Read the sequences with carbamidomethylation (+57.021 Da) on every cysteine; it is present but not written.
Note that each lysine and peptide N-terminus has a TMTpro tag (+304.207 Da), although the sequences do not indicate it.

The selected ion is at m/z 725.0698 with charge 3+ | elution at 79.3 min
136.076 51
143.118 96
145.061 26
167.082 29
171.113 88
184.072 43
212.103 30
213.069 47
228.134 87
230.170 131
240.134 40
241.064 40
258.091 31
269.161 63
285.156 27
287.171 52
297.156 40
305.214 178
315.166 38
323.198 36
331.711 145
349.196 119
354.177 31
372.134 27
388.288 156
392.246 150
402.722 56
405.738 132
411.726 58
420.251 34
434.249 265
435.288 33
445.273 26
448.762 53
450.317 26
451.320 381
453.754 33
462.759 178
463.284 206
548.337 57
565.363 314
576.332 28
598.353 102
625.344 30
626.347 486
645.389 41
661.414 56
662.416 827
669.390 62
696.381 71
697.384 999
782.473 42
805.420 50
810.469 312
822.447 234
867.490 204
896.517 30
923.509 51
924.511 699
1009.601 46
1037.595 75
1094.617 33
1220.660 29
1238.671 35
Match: SAYALGGLGSGICPNK (0.99)
Elemental formula: C83[13C]14H159N21[15N]4O28S
Theoretical neutral mass: 2172.1858 Da
Mass error: +0.8 ppm
Matched intensity: 78%
Bond coverage: 14 of 15
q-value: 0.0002
Fragment assignments: Imm-Y at 136.08 | internal-LG-CO at 143.12 | internal-GS at 145.06 | internal-LG at 171.11 | internal-PN at 212.10 | internal-LGG at 228.13 | internal-CP at 258.09 | internal-GGLG at 285.16 | whole tag at 305.21 | internal-GLGS at 315.17 | y3-NH3++ at 323.20 | y3++ at 331.71 | internal-CPN at 372.13 | b1 at 392.25 | y4++ at 411.73 | a2 at 435.29 | b2-H2O at 445.27 | y1 at 451.32 | b2 at 463.28 | y2-NH3 at 548.34 | y2 at 565.36 | a3 at 598.35 | y9++ at 625.34 | b3 at 626.35 | y3-NH3 at 645.39 | y3 at 662.42 | a4 at 669.39 | b4 at 697.38 | a5 at 782.47 | y4-NH3 at 805.42 | b5 at 810.47 | y4 at 822.45 | b6 at 867.49 | a7 at 896.52 | b7 at 924.51 | a8 at 1009.60 | b8 at 1037.60 | b9 at 1094.62 | b11-H2O at 1220.66 | b11 at 1238.67

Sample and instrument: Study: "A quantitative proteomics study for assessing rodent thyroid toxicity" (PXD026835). The sample derives from Rattus norvegicus. The protease used was trypsin. Acquisition: HCD on Q Exactive HF.